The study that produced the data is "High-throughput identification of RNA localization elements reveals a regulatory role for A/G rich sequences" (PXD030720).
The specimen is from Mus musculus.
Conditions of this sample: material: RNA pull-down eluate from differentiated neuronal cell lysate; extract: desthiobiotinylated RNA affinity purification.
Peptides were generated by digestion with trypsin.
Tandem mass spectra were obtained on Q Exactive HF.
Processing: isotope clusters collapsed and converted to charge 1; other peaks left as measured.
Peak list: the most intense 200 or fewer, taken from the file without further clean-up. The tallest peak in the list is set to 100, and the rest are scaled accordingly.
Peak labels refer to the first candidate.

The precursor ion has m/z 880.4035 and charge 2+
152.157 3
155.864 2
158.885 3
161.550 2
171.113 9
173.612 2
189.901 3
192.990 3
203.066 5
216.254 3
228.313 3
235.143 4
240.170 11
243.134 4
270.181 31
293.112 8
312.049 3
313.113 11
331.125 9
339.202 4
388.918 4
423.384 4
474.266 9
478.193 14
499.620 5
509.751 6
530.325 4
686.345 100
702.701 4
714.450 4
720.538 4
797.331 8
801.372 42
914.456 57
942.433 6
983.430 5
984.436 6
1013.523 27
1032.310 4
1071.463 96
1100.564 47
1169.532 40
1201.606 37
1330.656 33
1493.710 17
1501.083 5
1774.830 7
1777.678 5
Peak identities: y7 = 797.331 | y9 = 983.430 | y11 = 1169.532 | b2 = 203.066 | b3 = 331.125 | b4 = 478.193 | b3-18 = 313.113 | y9 13C = 984.436
Proposed sequence: DSQFLVSSVTDDDFGK
Certainty: 0.90
Modifications: none
Formula: C76H114N18O30
Mass error: -1.4 ppm
Backbone bonds with an ion: 6 of 15
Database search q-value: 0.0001
Protein: Nuclear transcription factor, X-box binding-like 1 (Nfxl1, E9Q8I7)
Residues: 201-216
Neutral mass: 1758.792 Da
Order not shown by the fragments: D1-S2, V6-S7, S8-V9, T10-K16